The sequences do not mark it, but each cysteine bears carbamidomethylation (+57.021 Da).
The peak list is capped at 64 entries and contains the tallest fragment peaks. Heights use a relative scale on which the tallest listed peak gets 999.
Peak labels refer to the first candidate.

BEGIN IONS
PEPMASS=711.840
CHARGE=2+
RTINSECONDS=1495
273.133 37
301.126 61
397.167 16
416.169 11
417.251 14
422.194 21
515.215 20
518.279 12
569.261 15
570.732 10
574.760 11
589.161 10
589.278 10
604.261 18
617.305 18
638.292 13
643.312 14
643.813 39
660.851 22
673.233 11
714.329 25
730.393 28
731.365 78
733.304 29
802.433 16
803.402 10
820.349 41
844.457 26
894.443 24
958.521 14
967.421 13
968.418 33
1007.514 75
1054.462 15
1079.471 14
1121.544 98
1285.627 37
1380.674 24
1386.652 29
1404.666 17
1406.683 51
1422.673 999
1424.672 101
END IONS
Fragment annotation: [(273.133, "a2"), (301.126, "b2"), (397.167, "b3-H2O"), (417.251, "y3"), (714.329, "y6-NH3"), (731.365, "y6"), (844.457, "y7"), (1007.514, "y8"), (1121.544, "y9")]
Call: HYNYIQADEIR as its M+1 isotope (about even, 50%); HYN[+0.9840]YIQADEIR (less likely, 35%)
A deamidated peptide is hard to tell from a heavier isotope of the unmodified one.
From protein: Putative porin (SAMN05444388_11364, A0A1M5UA42)
Protein positions: 120-130
Protein's organism: Flavobacterium johnsoniae

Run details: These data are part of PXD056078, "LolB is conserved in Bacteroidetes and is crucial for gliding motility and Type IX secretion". Organism of origin: Flavobacterium johnsoniae. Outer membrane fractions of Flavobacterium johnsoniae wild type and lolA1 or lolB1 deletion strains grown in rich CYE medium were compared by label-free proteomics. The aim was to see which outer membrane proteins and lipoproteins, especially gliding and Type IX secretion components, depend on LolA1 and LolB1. The proteins had been digested by trypsin. Instrument | timsTOF Pro.